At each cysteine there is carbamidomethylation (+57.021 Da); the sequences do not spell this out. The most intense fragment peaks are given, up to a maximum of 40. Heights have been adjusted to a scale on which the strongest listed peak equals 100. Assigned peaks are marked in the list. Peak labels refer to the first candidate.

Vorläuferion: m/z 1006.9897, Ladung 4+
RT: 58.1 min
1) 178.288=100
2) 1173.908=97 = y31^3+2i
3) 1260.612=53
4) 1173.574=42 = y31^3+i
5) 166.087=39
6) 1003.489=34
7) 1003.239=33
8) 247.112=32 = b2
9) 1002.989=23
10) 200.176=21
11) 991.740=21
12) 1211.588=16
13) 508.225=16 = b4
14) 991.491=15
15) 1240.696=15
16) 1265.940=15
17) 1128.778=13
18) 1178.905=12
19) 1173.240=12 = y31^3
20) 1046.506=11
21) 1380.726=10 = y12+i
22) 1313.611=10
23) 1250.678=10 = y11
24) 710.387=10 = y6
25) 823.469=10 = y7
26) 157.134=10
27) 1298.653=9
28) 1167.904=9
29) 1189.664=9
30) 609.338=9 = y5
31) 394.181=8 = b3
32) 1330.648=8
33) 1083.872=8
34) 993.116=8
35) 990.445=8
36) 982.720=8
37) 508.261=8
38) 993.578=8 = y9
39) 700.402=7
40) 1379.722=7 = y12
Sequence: VM(ox)FNPGDTITSHDGWQMQVEEVKEE(me)NGLLTYIGTR
Probability correct: 35%
Alternatives: anything else (prob. 65%)
Neutral mass: 4023.930 Da

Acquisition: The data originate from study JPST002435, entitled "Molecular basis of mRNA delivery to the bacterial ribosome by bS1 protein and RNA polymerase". The sample was obtained from Escherichia coli. The sample: fraction: peptide SEC fraction 5. Protein cleavage by trypsin. The instrument in this experiment was Orbitrap Fusion Lumos; ions were fragmented by HCD.